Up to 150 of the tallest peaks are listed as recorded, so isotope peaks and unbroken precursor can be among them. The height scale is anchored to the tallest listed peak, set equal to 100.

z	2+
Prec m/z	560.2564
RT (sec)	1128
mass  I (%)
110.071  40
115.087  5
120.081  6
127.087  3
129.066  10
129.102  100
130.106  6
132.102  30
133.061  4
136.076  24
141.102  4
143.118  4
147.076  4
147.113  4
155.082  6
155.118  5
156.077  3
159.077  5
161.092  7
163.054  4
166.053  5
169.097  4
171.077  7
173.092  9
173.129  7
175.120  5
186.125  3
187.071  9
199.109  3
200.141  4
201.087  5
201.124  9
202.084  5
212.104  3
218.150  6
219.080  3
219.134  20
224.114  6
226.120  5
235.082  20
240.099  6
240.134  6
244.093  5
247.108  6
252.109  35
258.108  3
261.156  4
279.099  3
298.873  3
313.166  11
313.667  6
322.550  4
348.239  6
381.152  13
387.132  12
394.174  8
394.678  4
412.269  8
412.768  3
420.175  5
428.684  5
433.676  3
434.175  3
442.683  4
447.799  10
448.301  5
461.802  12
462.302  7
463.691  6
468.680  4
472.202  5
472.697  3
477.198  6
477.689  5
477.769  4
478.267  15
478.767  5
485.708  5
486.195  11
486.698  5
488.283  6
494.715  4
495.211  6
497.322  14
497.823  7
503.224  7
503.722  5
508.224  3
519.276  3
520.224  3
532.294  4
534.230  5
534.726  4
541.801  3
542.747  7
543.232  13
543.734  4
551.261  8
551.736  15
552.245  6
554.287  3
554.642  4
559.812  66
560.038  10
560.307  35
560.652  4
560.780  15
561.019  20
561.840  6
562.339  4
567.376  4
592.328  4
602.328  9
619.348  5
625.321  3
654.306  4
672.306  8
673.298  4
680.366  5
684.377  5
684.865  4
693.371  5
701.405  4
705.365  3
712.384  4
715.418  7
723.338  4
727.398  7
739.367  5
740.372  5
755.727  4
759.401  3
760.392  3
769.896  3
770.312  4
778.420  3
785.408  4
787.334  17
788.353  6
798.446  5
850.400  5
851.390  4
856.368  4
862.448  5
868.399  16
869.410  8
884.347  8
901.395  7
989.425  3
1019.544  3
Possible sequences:
  NHEKYDNSL [0.99]
Modified residues: none | Calculated mass: 1118.4993 Da | Mass error: -0.9 ppm | Explained intensity: 29% | Backbone bonds with an ion: 6 of 8 | Organism: Homo sapiens | Observed mass: 1118.498 Da | Stretches of unproven order: N1-H2, K4-Y5
Labelled peaks:
* 132.102 = y_1+
* 219.134 = y_2+
* 739.367 = y_6+
* 868.399 = y_7+
* 252.109 = b_2+
* 381.152 = b_3+
* 672.306 = b_5+
* 787.334 = b_6+
* 394.174 = b_6++
* 901.395 = b_7+
* 494.715 = b_8++
* 201.124 = y_2-H2O+
* 850.400 = y_7-H2O+
* 851.390 = y_7-NH3+
* 235.082 = b_2-NH3+
* 654.306 = b_5-H2O+
* 770.312 = b_6-NH3+
* 884.347 = b_7-NH3+
* 442.683 = b_7-NH3++
* 485.708 = b_8-H2O++
* 486.195 = b_8-NH3++
* 224.114 = a_2+
* 551.261 = precursor-H2O++
* 551.736 = precursor-NH3++
* 110.071 = immonium H
* 136.076 = immonium Y
* 394.678 = b_6++ iso1
* 486.698 = b_8-NH3++ iso1
* 740.372 = y_6+ iso1
* 869.410 = y_7+ iso1

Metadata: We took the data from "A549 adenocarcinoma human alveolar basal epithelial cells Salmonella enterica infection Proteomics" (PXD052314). Organisms in this study: Escherichia coli and Homo sapiens. The peptides under study were measured in the absence of a protease digestion step. Instrument = Orbitrap Exploris 480; fragmentation = HCD.